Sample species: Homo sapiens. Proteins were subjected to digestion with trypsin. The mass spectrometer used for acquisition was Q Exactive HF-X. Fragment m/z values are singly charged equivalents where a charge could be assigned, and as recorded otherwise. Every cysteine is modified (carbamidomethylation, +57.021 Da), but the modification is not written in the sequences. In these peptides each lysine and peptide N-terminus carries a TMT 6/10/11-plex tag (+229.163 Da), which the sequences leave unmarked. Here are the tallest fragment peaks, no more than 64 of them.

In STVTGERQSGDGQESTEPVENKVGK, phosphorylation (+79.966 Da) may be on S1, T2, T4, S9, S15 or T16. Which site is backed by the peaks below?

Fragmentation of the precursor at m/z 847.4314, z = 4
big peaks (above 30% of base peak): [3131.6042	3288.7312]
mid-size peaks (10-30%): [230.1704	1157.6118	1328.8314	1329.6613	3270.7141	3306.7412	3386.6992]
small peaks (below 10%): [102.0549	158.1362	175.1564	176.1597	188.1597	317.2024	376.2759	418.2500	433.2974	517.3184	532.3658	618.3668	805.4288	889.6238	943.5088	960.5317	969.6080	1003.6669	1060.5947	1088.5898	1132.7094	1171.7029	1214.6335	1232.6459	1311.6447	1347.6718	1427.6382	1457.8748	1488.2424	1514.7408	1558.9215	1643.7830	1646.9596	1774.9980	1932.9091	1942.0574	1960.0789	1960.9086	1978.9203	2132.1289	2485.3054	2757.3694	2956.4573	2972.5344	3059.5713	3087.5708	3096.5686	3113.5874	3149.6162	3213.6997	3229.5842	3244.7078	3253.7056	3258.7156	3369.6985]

The site is S9: STVTGERQS[Phospho]GDGQESTEPVENKVGK. Compatible with b4 at 618.3668, b7 at 960.5317 and b8 at 1088.5898: S9. Not compatible: T4. When tested against b11 at 1427.6382, y12 at 1774.9980 and y14 at 1960.0789, the placement at S9 holds and the placement at S15 does not. The assignment to S9 agrees with b2 at 418.2500, b3 at 517.3184 and b7 at 960.5317, while the assignment to T2 does not.

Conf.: very high
Fragment annotation: imm(E) at 102.0549, cleaved tag at 230.1704, b1 at 317.2024, y1 at 376.2759, b2 at 418.2500, y2 at 433.2974, b3 at 517.3184, y3 at 532.3658, b4 at 618.3668, y4 at 889.6238, b7-NH3 at 943.5088, b7 at 960.5317, y5 at 1003.6669, a8 at 1060.5947, b8 at 1088.5898, y6 at 1132.7094, b9-H3PO4 at 1157.6118, b10-H3PO4 at 1214.6335, y8 at 1328.8314, b11-H3PO4 at 1329.6613, y20-H2O²⁺ at 1347.6718, b11 at 1427.6382, y9 at 1457.8748, b13-H3PO4 at 1514.7408, y10 at 1558.9215, b14-H3PO4 at 1643.7830, y12 at 1774.9980, y14-H2O at 1942.0574, y14 at 1960.0789, b17-H3PO4 at 1960.9086, y16 at 2132.1289, y19-H3PO4 at 2485.3054, b22-H3PO4 at 2757.3694, y24-H3PO4 at 2972.5344, parent at 3386.6992